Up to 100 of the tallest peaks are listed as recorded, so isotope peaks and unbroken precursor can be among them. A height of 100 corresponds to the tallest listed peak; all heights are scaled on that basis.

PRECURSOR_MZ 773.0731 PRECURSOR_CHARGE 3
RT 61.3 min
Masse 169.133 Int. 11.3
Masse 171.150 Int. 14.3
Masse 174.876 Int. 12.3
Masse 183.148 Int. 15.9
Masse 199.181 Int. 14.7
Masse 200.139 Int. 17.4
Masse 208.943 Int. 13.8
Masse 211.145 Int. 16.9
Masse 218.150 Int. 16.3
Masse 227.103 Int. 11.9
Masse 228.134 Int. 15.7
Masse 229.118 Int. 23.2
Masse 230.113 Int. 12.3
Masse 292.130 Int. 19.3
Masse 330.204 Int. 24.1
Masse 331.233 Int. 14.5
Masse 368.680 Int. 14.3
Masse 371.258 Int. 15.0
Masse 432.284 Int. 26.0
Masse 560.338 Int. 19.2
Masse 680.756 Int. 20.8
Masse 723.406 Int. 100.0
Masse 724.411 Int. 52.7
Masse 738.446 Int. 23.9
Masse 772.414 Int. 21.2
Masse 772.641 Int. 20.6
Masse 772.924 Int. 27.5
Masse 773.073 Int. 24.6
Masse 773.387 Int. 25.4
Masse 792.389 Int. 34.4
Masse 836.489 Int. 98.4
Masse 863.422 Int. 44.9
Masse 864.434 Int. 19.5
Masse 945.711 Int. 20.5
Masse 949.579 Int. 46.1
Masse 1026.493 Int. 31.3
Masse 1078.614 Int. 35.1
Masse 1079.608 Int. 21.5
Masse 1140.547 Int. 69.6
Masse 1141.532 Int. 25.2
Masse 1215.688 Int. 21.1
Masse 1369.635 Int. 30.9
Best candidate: DKLNSAYAYGGVELLYQTIAK
Probability: 99%
Elemental formula: C106H165N25O33
Theoretical neutral mass: 2316.2002 Da
Share of listed intensity explained: 64%
Bonds covered: 12 of 20
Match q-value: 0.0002
Source protein: Cell envelope-like function transcriptional attenuator common domain protein (ANACAC_01417, B0MCX5)
Location: 109-129
Fragment matches: y2-18 at 200.139, y2 at 218.150, b2-17 at 227.103, internal LN at 228.134, internal VE at 229.118, internal QT at 230.113, internal YQ at 292.130, y3 at 331.233, y4 at 432.284, y5 at 560.338, y6 at 723.406, y6 13C at 724.411, precursor^3 at 773.073, b7 at 792.389, y7 at 836.489, b8 at 863.422, y8 at 949.579, b9 at 1026.493, y9 at 1078.614, y9 13C at 1079.608, b11 at 1140.547

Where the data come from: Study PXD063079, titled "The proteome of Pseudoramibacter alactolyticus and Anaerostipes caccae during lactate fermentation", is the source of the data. Species in the dataset: Anaerostipes caccae and Pseudoramibacter alactolyticus. Mid-exponential cell pellets lysed by bead beating in deoxycholate/B-PER, TCA precipitation, reduction/alkylation, trypsin digestion, C18 tip cleanup; label-free nanoLC-MS/MS on Q Exactive, C18, positive mode, Top10 DDA. Recorded for this sample: material: cells; time: mid-exponential phase. The protease here was trypsin. Data were collected with HCD fragmentation on Q Exactive.